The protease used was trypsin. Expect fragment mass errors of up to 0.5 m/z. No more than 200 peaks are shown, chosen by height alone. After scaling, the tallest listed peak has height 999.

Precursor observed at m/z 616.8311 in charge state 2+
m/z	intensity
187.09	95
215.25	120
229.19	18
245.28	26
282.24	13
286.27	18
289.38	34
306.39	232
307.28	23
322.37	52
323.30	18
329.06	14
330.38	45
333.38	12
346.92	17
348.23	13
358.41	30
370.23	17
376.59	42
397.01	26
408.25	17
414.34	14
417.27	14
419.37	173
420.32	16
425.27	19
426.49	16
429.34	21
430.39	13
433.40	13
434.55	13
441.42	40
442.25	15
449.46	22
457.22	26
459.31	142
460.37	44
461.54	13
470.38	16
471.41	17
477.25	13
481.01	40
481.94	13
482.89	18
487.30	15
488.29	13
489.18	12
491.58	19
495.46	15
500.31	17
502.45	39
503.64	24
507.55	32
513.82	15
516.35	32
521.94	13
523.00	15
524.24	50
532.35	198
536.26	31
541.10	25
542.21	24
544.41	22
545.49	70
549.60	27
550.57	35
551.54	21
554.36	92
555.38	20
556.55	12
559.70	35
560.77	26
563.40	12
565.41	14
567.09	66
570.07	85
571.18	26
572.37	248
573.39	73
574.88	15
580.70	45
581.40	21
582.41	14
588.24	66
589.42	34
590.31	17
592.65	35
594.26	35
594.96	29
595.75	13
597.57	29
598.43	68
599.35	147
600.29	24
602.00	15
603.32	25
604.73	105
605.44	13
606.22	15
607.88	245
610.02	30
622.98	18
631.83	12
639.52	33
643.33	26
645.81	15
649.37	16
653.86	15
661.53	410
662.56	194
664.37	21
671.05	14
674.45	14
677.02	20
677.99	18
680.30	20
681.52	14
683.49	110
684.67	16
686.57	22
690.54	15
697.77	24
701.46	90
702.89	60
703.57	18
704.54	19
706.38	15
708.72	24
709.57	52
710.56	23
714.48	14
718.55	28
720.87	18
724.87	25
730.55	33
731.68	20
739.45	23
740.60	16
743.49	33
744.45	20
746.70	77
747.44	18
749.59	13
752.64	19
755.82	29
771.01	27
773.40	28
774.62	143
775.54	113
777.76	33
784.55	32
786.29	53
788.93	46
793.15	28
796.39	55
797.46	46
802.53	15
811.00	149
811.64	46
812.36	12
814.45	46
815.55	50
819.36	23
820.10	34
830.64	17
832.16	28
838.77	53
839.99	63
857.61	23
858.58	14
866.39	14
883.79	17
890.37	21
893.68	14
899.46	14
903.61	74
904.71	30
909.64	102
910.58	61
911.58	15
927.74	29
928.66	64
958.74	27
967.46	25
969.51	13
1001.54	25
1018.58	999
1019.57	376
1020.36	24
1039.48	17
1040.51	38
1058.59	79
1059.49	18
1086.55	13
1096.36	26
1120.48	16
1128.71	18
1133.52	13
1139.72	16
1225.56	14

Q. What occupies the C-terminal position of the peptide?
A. Residue: arginine (R).

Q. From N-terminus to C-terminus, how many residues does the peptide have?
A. 10 residues.

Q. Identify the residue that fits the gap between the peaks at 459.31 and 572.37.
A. The gap comes to 113.06. The residue that fits is leucine or isoleucine (L/I), residue mass 113.08.

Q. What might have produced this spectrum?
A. TIDEIELLMR (99%)

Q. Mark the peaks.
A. b2 215.25, y2 306.39, y3 419.37, y3+i 420.32, b4 459.31, b4+i 460.37, y4 532.35, b5-H2O 554.36, b5-H2O+i 555.38, b5 572.37, b5+i 573.39, parent-H2O^2 607.88, y5 661.53, y5+i 662.56, b6-H2O 683.49, b6-H2O+i 684.67, b6 701.46, y6 774.62, b7 814.45, y7 903.61, y7+i 904.71, b8-H2O 909.64, b8-H2O+i 910.58, y8 1018.58, y8+i 1019.57, b9 1058.59, b9+i 1059.49

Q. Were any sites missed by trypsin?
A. No.

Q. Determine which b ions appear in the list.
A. b2, b4, b5, b6, b7 and b9.